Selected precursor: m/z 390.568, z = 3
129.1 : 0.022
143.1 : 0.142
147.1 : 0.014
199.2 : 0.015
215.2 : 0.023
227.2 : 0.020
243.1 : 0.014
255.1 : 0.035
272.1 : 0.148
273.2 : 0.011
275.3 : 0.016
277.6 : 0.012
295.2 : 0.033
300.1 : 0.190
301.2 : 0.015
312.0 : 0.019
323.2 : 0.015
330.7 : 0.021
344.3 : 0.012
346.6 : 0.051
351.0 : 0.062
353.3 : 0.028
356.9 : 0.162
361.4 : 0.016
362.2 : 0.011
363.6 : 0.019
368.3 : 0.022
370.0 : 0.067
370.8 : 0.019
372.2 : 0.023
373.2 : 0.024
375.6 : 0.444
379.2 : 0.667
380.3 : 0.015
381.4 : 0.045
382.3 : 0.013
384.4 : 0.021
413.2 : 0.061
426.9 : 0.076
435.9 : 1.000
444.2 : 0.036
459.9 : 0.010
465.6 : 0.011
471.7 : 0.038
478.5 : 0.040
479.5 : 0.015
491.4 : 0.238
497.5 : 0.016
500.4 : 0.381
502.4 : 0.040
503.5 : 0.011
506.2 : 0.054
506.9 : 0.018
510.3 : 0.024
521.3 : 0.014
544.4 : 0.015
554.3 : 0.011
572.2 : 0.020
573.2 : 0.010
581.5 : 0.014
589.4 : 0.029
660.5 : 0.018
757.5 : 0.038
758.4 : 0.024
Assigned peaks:
m/z 143.1: a1+
m/z 272.1: a2+
m/z 295.2: y5++
m/z 300.1: b2+
m/z 330.7: y6++
m/z 379.2: y7++
m/z 413.2: b3+
m/z 435.9: y8++
m/z 491.4: y9-H2O++
m/z 500.4: y9++
m/z 502.4: y4+
m/z 503.5: y4+ isotope
m/z 510.3: b4+
m/z 589.4: y5+
m/z 757.5: y7+
m/z 758.4: y7+ isotope
Assignment: [Carbamidomethyl]-LELPASNIKK
Confidence: 0.85
Competing matches: anything else, 0.15
Elemental formula: C52H92N14O16 | Monoisotopic mass: 1168.6816 Da | Intensity explained: 64% | Cleavages seen: 6 of 9 | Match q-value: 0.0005 | From protein: Small ribosomal subunit protein uS8 (rpsH, A6QJ78) | Position in protein: 25-34 | Species: Staphylococcus aureus | Precursor neutral mass: 1168.682 Da | Stretches of unproven order: N7-K10

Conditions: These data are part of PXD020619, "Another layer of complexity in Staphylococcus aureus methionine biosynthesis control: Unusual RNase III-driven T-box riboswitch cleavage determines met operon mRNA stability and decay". The sample derives from Staphylococcus aureus subsp. aureus str. Newman. Protease for the digest: trypsin. Fragmentation type: CID. Low-resolution MS/MS; allow 0.5 m/z on fragment masses.